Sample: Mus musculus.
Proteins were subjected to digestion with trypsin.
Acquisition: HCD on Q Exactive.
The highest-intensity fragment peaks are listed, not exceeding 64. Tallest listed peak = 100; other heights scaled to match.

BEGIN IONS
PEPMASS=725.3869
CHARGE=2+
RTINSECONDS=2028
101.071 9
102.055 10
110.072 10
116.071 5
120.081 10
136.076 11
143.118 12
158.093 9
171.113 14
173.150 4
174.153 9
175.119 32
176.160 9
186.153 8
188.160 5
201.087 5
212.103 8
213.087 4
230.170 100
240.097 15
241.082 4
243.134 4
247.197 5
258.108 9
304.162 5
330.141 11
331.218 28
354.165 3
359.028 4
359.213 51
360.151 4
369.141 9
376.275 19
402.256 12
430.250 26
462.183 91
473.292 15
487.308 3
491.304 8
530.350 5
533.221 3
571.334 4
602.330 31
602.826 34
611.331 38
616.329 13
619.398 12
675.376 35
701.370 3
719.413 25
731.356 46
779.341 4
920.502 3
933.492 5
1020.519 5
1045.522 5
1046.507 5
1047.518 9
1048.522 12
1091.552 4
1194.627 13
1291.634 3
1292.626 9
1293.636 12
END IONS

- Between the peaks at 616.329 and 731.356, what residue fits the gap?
  It works out to 115.027, which fits aspartate (D) (residue mass 115.027).

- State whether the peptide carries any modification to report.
  Yes, it is modified: a TMT 6/10/11-plex tag on the N-terminus, succinylation on K5 and a TMT 6/10/11-plex tag on K7.

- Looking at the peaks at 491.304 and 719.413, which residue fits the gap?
  The gap equals 228.109 and corresponds to lysine (K) with succinylation, which has a residue mass of 228.111.

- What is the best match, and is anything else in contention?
  1. [+229.1629]-EAWDK[+100.0160]DK[+229.1629]	90%

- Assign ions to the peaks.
  imm(E) 102.055, tag ion 230.170, a1+ 331.218, b1+ 359.213, y1+ 376.275, a2+ 402.256, b2+ 430.250, y2-H2O+ 473.292, y2+ 491.304, b3+ 616.329, y3+ 719.413, b4+ 731.356, y5+ 1020.519, y6+ 1091.552

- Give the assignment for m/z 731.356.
  The ion observed at m/z 731.356 is b4+. It represents the first 4 residues (EAWD), charge 1+.